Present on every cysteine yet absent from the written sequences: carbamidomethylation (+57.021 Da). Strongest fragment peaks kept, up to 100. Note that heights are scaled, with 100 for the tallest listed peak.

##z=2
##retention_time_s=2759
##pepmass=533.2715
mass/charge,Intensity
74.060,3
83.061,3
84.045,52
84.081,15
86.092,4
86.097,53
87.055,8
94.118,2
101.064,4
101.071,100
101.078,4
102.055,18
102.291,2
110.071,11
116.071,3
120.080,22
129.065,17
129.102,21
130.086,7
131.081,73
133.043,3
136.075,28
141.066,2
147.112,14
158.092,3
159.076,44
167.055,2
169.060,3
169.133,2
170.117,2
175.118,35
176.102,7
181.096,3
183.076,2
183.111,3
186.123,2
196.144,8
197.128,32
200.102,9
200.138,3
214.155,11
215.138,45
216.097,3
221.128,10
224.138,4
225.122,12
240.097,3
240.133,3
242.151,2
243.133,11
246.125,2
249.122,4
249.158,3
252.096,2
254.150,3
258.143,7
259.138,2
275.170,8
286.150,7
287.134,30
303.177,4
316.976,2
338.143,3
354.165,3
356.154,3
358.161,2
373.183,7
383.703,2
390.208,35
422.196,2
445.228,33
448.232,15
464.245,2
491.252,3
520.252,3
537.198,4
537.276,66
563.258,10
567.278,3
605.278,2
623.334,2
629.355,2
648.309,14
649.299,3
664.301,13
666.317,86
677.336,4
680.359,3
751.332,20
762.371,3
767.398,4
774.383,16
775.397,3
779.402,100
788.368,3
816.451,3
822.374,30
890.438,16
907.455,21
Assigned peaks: y1 175.12 | y2 303.18 | y3 390.21 | y4 537.28 | y5 666.32 | y6 779.40 | y7 907.46 | b2 159.08 | b3 287.13 | y1-NH3 158.09 | y2-NH3 286.15 | y3-NH3 373.18 | y4-NH3 520.25 | y5-H2O 648.31 | y6-NH3 762.37 | y7-NH3 890.44 | y7-H2O++ 445.23 | b2-H2O 141.07 | a2 131.08 | a3 259.14 | int AQ 200.10 | int QL-CO 214.16 | int LE-CO 215.14 | int SQ 216.10 | int LE-H2O 225.12 | int QL 242.15 | int LE 243.13 | immonium E-H2O 84.05 | immonium L/I 86.10 | immonium Q 101.07 | immonium E 102.06 | immonium F 120.08
Peptide call: SAQLEFSQR
How sure: high, 99%
Next best: none in contention
Modifications: none
Molecular formula: C45H72N14O16
Monoisotopic mass: 1064.5251 Da
Mass error: +3.2 ppm
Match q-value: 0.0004
From protein: Tropomyosin (MEDL_61074, A0A8S3V3P1)
Precursor neutral mass: 1064.528 Da
Residues whose order the peaks leave open: S1-A2

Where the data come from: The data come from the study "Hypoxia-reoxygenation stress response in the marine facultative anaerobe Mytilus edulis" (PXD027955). The material is from Mytilus edulis. Cleaved with trypsin. Data acquired on Q Exactive.